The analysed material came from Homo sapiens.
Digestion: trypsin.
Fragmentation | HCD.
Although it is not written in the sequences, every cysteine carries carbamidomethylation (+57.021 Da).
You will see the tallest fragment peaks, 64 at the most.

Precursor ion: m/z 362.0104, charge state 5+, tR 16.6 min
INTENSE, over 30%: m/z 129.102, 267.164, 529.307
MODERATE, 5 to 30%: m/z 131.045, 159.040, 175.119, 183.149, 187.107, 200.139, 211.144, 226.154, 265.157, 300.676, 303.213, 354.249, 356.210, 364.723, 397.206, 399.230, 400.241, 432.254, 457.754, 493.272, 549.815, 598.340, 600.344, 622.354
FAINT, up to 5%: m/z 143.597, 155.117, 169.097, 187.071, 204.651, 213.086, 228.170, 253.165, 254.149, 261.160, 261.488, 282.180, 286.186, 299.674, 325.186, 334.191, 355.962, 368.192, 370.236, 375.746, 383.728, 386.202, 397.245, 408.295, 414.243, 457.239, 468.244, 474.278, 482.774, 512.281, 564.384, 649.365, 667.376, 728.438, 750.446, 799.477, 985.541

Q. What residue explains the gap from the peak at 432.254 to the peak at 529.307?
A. The gap comes to 97.053. The residue that fits is proline (P), residue mass 97.053.

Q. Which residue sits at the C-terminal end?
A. Arginine, symbol R.

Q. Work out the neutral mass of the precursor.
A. 1805.016 Da, from (m/z − 1.00728) × 5.

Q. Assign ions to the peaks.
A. y1 = 175.119, y2 = 303.213, y3 = 432.254, y4 = 529.307, y4++ = 265.157, y5 = 600.344, y5++ = 300.676, y6 = 728.438, y6++ = 364.723, y7 = 799.477, y7++ = 400.241, y7+++ = 267.164, y8++ = 457.754, y9 = 985.541, y9++ = 493.272, y10++ = 549.815, y11++ = 598.340, y11+++ = 399.230, y13+++ = 474.278, b1 = 159.040, b3 = 386.202, y2-NH3 = 286.186, y2-NH3++ = 143.597, y3-H2O = 414.243, y4-NH3 = 512.281, y6-NH3++ = 356.210, b3-H2O = 368.192, a1 = 131.045, int. AP = 169.097, int. PI-CO = 183.149, int. AD = 187.071, int. AK = 200.139, int. PI = 211.144, int. KP = 226.154, int. VK = 228.170, int. PIA = 282.180, int. KPK = 354.249, int. PIAD = 397.206, int. PIADA = 468.244, int. PKPIAD = 622.354

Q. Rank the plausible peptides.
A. [Carbamyl]-DVKPKPIADAKAPEKR
Chance of being right: 99%

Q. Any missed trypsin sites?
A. 2 skipped, after K11 and K15.

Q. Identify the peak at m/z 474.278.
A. m/z: 474.278 | Ion: y13+++ | Description: the last 13 residues (PKPIADAKAPEKR), charge 3+

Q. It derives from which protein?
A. Microtubule-associated protein 4 (MAP4, P27816), residues 770 to 785.

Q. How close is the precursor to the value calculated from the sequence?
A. theoretical_mz=362.0105; error=-0.2 ppm.